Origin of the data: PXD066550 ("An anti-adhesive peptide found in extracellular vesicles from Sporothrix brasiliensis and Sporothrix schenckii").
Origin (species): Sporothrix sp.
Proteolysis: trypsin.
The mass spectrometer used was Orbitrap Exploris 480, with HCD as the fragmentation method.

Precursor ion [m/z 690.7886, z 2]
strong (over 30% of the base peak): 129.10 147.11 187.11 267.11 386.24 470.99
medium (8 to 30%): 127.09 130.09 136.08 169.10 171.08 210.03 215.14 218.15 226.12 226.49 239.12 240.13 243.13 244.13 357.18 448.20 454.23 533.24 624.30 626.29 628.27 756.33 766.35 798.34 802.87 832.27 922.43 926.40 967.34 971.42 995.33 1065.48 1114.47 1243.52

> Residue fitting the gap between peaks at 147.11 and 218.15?
Observed 71.04, residue mass 71.04, matched to alanine (A).

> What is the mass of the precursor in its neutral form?
1379.563 Da [(m/z − 1.00728) × 2].

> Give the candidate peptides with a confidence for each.
HEC(cam)STC(cam)GYPAAK
Assignment confidence: 99%

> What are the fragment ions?
129.10 y1-H2O, 130.09 y1-NH3, 136.08 imm. Y, 147.11 y1, 218.15 y2, 239.12 a2, 240.13 internal PAA, 267.11 b2, 386.24 y4, 766.35 y7, 832.27 b7, 967.34 a8, 995.33 b8, 1114.47 y10

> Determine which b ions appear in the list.
b2, b7 and b8.

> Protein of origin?
Ribosomal protein L37 (RPL37_1, A0ABP0BEU7, Sporothrix eucalyptigena), residues 32 to 43; the same sequence is also encoded elsewhere (other genes: 1).

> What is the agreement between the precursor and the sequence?
Theoretical m/z 690.7872; mass error +2.0 ppm.

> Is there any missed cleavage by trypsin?
The peptide contains none.